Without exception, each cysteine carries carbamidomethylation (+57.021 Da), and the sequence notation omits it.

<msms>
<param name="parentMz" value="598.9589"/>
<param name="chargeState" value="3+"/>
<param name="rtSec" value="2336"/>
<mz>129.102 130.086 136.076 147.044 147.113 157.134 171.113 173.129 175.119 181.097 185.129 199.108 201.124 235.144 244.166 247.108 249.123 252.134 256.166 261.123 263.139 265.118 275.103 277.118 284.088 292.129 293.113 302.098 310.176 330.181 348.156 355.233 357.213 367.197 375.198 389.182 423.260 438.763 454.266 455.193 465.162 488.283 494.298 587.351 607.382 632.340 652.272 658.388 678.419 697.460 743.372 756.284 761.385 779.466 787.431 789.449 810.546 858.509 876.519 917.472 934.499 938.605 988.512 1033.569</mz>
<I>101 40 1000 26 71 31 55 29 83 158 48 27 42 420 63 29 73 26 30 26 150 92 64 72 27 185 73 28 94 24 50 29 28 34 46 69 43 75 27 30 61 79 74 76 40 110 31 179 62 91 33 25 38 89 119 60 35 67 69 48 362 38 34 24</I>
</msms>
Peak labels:
y1 147.113
y2 310.176
y3 423.260
y4 494.298
y5 607.382
y6 678.419
y7 779.466
y8 876.519
y8++ 438.763
b2 292.129
b3 455.193
b6 756.284
y1-H2O 129.102
y1-NH3 130.086
y8-H2O 858.509
y13-H2O++ 743.372
b2-NH3 275.103
AIA internal 256.166
EGD-H2O internal 284.088
EGD internal 302.098
TAIA internal 357.213
PTAIA internal 454.266
YEGD internal 465.162
imm. Y 136.076
Likeliest peptide: YQYEGDYPTAIALYK
ID confidence: 99%
Chemical formula: C85H119N17O26 | Calculated monoisotopic mass: 1793.8512 Da | Precursor mass error: +2.0 ppm | Intensity explained: 43% | Backbone bonds with an ion: 11 of 14 | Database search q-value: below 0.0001 | Protein match: Lipoprotein NlpI (nlpI, B6ENE7) | Position in protein: 246-260 | Taxon: Aliivibrio salmonicida | Precursor neutral mass: 1793.855 Da | Residues whose order the peaks leave open: Y1-Q2, E4-D6
Looks chimeric with: YVFEAVLAER (2+, m/z 598.82): y1 175.119, b2 263.139, y3 375.198, y4 488.283, y5 587.351, y6 658.388, y7 787.431, y8 934.499, y9 1033.569

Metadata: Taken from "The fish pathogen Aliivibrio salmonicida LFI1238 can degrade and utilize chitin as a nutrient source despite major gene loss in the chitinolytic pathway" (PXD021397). Biological source: Aliivibrio salmonicida LFI1238. Sample conditions: strain: LFI1238; medium: minimal medium with 1% beta-chitin as sole carbon source; time: mid-exponential phase. Peptides were produced with trypsin as the protease. Acquisition details: instrument Q Exactive, fragmentation HCD.